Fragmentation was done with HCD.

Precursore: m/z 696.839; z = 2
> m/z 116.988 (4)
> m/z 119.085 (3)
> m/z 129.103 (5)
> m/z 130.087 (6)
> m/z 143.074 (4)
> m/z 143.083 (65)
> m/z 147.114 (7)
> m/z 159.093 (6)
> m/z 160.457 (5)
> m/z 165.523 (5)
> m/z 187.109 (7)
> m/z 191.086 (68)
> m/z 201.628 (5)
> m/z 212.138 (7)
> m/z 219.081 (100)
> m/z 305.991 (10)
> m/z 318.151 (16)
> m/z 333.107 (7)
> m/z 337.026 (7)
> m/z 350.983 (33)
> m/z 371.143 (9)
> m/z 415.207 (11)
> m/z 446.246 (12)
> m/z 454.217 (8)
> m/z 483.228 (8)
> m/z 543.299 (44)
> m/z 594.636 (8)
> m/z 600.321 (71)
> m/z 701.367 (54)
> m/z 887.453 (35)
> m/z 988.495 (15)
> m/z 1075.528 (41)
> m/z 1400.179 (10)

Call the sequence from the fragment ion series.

Given a precursor m/z of 696.839 and a charge of 2+, the neutral mass equals 1391.663 Da.

y series from the C-terminal end, starting value H2O + H+ (19.018):
y1 147.114: +128.096 = K
y? 446.246: +299.132 = a stretch that the mass alone does not identify
y? 543.299: +97.053 = P
y? 600.321: +57.022 = G
y? 701.367: +101.046 = T
y? 887.453: +186.086 = W
y? 988.495: +101.042 = T
y? 1075.528: +87.033 = S
Intact peptide (MH+) less the final y ion: 317.14 = a stretch that the mass alone does not identify

b ions: N-terminus first, starting mass one proton (1.007):
b2 219.081: +218.074 = tentatively A + M(+15.99), or M + S, order unknown
b3 318.151: +99.070 = V

Reading, N- to C-terminus: (218.074 Da)VSTWTGP(299.132 Da)K (unresolved stretches are given as masses).

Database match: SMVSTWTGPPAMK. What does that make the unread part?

218.074 Da is SM, whose residues add up to 218.073.
299.132 Da is PAM, whose residues add up to 299.130.
Calculated mass 1391.658 Da; observed 1391.663 Da.

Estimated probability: 0.99
Fragment annotation:
- 129.103: y1-H2O
- 130.087: y1-NH3
- 147.114: y1
- 159.093: Imm-W
- 187.109: int(VS)
- 191.086: a2
- 219.081: b2
- 318.151: b3
- 446.246: y4
- 543.299: y5
- 600.321: y6
- 701.367: y7
- 887.453: y8
- 988.495: y9
- 1075.528: y10